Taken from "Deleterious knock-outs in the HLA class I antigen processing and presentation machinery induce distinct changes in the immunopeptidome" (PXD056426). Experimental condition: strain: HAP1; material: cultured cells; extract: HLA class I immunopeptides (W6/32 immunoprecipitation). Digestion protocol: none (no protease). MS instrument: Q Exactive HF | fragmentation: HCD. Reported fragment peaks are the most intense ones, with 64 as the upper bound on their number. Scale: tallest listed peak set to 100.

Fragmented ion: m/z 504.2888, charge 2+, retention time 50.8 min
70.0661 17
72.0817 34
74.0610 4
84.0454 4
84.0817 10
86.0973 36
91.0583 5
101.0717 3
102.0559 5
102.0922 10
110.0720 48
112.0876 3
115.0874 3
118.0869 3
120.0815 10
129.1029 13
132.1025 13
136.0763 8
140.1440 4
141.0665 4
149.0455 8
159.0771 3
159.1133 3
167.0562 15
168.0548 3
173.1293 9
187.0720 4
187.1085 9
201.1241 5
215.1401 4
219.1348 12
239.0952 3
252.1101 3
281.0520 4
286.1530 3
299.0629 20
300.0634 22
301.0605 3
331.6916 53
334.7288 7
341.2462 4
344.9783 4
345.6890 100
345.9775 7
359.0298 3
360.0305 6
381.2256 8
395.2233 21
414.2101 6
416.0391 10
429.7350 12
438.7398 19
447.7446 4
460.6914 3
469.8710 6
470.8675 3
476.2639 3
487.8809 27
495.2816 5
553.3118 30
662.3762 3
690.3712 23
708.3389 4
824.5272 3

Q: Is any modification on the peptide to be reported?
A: Nope.

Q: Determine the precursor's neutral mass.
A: Neutral mass: 1006.563 Da; formula: (m/z − 1.00728) × 2.

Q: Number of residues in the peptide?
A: It contains 9 residues.

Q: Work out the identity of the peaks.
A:
70.07	imm. P
72.08	imm. V
84.05	imm. E-H2O
86.10	imm. L/I
102.06	imm. E
110.07	imm. H
112.09	imm. R-NH3
132.10	y1+
159.11	internal VS-CO
187.11	internal VS
201.12	y2-H2O+
219.13	y2+
286.15	b2+
345.69	b6++
395.22	b7++
429.74	b8-H2O++
438.74	b8++
495.28	parent-H2O++
553.31	b5+
662.38	a6+
690.37	b6+

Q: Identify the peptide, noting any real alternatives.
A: REPLGHVSL - 98%

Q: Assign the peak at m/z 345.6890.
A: It is b6++ at m/z 345.6890: the first 6 residues (REPLGH), charge 2+.

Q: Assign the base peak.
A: Assignment for m/z 345.6890: b6++, i.e. the first 6 residues (REPLGH), charge 2+.